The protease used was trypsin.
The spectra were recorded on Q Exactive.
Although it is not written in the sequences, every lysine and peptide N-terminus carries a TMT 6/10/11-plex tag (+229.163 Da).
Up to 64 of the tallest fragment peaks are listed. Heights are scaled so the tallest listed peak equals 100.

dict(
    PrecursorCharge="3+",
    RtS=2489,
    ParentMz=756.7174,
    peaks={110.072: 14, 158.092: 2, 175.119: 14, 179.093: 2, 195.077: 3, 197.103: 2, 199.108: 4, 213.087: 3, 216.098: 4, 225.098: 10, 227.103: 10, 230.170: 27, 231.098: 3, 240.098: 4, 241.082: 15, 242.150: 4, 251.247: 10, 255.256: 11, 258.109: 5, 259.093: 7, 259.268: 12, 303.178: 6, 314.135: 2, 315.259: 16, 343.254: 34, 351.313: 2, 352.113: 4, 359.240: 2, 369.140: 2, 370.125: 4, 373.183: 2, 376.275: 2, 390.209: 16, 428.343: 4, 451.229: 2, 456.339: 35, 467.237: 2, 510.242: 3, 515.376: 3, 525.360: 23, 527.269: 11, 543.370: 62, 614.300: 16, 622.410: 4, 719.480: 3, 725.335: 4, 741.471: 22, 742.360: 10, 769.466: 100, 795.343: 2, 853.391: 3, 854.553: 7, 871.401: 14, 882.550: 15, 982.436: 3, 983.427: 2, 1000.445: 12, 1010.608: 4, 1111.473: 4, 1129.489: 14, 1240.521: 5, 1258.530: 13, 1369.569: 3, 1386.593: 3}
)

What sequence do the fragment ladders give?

For the precursor at m/z 756.7174 in charge state 3+, the neutral mass is 2267.130 Da.

y ions: C-terminus first, starting mass water plus a proton (19.018):
y1 175.119: +156.101 = R
y2 303.178: +128.059 = Q
y3 390.209: +87.031 = S
y4 527.269: +137.060 = H
y5 614.300: +87.031 = S
y6 742.360: +128.060 = Q
y7 871.401: +129.041 = E
y8 1000.445: +129.044 = E
y9 1129.489: +129.044 = E
y10 1258.530: +129.041 = E
y11 1386.593: +128.063 = Q
Step from the last y ion to MH+: 881.54 = a gap that this step does not resolve

Here is the b series, read from the N-terminus and starting from a proton (1.007):
b1 343.254: +342.247 = L/I with the terminal +229.16
b2 456.339: +113.085 = L/I
b3 543.370: +87.031 = S
b5 769.466: +226.096 = maybe E + P; order not shown
b6 882.550: +113.084 = L/I
b7 1010.608: +128.058 = Q

That gives LLS[226.096]LQEEEEQSHSQR; these steps do not settle the rest. Any L could be I.

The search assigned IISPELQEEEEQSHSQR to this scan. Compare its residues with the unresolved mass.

226.096: PE, 226.095 by calculation
Its calculated mass is 2267.123 Da, and the precursor gives 2267.130.

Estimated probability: 0.99
Ion assignments: {"110.07": "imm(H)", "158.09": "y1-NH3", "175.12": "y1", "197.10": "internal-SH-CO", "199.11": "internal-PE-CO", "216.10": "internal-QS", "225.10": "internal-SH", "227.10": "internal-PE", "230.17": "whole tag", "231.10": "internal-EE-CO", "240.10": "internal-QE-H2O", "241.08": "internal-EE-H2O", "242.15": "internal-LQ", "258.11": "internal-QE", "259.09": "internal-EE", "303.18": "y2", "314.14": "internal-SPE", "315.26": "a1", "343.25": "b1", "373.18": "y3-NH3", "390.21": "y3", "428.34": "a2", "456.34": "b2", "510.24": "y4-NH3", "515.38": "a3", "525.36": "b3-H2O", "527.27": "y4", "543.37": "b3", "614.30": "y5", "622.41": "b4-H2O", "725.34": "y6-NH3", "741.47": "a5", "742.36": "y6", "769.47": "b5", "853.39": "y7-H2O", "854.55": "a6", "871.40": "y7", "882.55": "b6", "982.44": "y8-H2O", "983.43": "y8-NH3", "1000.45": "y8", "1010.61": "b7", "1111.47": "y9-H2O", "1129.49": "y9", "1240.52": "y10-H2O", "1258.53": "y10", "1369.57": "y11-NH3", "1386.59": "y11"}